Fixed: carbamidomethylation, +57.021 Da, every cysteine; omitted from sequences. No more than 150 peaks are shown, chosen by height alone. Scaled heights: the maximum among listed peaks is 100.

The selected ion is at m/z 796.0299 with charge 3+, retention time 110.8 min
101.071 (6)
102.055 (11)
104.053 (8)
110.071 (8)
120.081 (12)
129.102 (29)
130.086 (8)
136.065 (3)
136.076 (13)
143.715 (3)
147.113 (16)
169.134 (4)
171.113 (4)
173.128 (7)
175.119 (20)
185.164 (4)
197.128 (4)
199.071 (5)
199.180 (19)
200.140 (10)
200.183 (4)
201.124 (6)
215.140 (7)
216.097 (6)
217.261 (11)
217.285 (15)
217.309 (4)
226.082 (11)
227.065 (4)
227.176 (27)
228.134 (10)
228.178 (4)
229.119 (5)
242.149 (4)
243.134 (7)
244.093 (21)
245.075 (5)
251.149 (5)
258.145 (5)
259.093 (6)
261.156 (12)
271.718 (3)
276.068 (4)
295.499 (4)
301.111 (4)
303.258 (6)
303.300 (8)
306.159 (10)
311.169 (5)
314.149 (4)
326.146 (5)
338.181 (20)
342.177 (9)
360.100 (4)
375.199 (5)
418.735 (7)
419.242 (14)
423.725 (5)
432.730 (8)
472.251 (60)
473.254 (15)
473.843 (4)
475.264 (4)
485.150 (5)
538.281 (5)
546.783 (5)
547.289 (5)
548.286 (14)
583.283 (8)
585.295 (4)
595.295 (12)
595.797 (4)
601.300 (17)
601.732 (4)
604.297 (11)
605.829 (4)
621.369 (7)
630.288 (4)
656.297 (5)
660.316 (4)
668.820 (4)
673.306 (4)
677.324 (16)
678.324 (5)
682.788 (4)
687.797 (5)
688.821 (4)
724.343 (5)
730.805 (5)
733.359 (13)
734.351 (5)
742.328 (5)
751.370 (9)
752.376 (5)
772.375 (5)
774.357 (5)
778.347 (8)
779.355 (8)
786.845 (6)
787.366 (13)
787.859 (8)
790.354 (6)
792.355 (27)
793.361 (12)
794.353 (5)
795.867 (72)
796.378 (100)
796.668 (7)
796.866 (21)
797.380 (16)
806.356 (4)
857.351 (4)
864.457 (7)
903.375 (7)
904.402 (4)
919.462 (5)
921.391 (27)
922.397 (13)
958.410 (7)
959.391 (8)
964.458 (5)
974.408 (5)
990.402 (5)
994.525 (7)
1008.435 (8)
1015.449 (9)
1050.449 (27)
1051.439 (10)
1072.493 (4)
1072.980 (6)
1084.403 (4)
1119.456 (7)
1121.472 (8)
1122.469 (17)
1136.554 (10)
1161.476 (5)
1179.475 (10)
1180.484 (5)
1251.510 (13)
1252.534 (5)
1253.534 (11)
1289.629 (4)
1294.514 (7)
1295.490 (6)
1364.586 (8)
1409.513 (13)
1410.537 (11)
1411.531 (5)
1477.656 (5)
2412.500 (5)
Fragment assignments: 792.355 y6, 921.391 y7, 1050.449 y8, 244.093 b2, 175.119 y1, 677.324 y5, 548.286 y4, 419.242 y3, 733.359 b6-H2O, 1409.513 y11, 922.397 y7 iso1, 793.361 y6 iso1, 595.295 b10-H2O^2+, 226.082 b2-H2O, 102.055 a1, 604.297 b10^2+, 306.159 y2, 1179.475 y9, 751.370 b6, 1015.449 y16^2+, 110.071 immonium H, 432.730 b7^2+, 104.053 immonium M, 1294.514 y10, 903.375 y7-H2O, 864.457 b7, 243.134 b4^2+, 790.354 prec-NH3^3+, 216.097 a2, 423.725 b7-H2O^2+, 538.281 b9-NH3^2+, 1180.484 y9 iso1, 678.324 y5 iso1, 752.376 b6 iso1, 547.289 b9^2+ iso1, 724.343 b12-H2O^2+, 1161.476 y9-H2O, 774.357 y6-H2O, 734.351 b6-NH3, 546.783 b9^2+, 227.065 b2-NH3, 668.820 b11^2+, 595.797 b10-H2O^2+ iso1, 360.100 int(DDE), 660.316 b11-NH3^2+
Matches:
1. ENIKEHLLDDEEEDEEIMR | 0.99
Molecular formula: C98H156N26O41S
Precursor mass error: +1.5 ppm
Matched intensity: 31%
Backbone bonds with an ion: 16 of 18
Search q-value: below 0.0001
Taxon: Homo sapiens
Precursor neutral mass: 2385.068 Da
Order taken from the database: E1-N2, E5-H6

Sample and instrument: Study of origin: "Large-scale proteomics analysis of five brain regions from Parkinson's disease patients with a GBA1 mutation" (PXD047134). The biological source of the sample is Homo sapiens. Sample conditions: material: brain tissue; clinical group: control. The enzyme used for digestion was trypsin. Mass spectrometer: Q Exactive HF. Fragmentation method: HCD.